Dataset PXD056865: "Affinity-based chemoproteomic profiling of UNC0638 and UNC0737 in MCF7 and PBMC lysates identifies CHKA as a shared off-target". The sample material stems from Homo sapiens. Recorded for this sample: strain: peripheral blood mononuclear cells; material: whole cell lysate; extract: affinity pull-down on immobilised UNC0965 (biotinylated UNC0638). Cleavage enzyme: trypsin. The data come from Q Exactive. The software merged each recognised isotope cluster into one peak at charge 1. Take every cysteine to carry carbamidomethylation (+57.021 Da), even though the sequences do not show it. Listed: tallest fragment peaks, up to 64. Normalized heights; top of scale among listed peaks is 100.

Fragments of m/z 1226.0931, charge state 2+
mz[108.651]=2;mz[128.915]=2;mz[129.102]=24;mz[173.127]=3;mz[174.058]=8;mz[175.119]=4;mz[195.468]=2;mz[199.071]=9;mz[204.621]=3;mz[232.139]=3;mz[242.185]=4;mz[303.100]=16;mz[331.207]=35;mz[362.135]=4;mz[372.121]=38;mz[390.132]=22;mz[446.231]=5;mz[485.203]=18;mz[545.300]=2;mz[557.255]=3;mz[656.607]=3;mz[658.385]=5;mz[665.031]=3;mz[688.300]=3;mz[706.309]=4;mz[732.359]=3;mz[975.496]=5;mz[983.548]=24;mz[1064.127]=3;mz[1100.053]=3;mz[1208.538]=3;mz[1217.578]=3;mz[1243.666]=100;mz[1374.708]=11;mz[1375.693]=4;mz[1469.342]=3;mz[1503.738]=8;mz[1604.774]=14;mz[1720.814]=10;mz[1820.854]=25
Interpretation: [Acetyl]-MESLKTDTEMPYPEVIVDVGR
Assignment confidence: 99%
Elemental formula: C106H171N25O37S2; Precursor mass error: +0.3 ppm; Matched intensity: 80%; Backbone bonds with an ion: 16 of 20; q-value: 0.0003; Taxon: Homo sapiens; Neutral mass: 2450.172 Da; Stretches of unproven order: L4-K5, P11-Y12, P13-V15
Assignments:
| m/z | ion |
|---|---|
| 174.058 | b1 |
| 175.119 | y1 |
| 232.139 | y2 |
| 242.185 | int. LK |
| 303.100 | b2 |
| 331.207 | y3 |
| 362.135 | a3 |
| 372.121 | b3-H2O |
| 390.132 | b3 |
| 446.231 | y4 |
| 485.203 | b4-H2O |
| 545.300 | y5 |
| 658.385 | y6 |
| 732.359 | b6 |
| 983.548 | y9 |
| 1217.578 | parent-NH3++ |
| 1243.666 | y11 |
| 1374.708 | y12 |
| 1503.738 | y13 |
| 1604.774 | y14 |
| 1820.854 | y16 |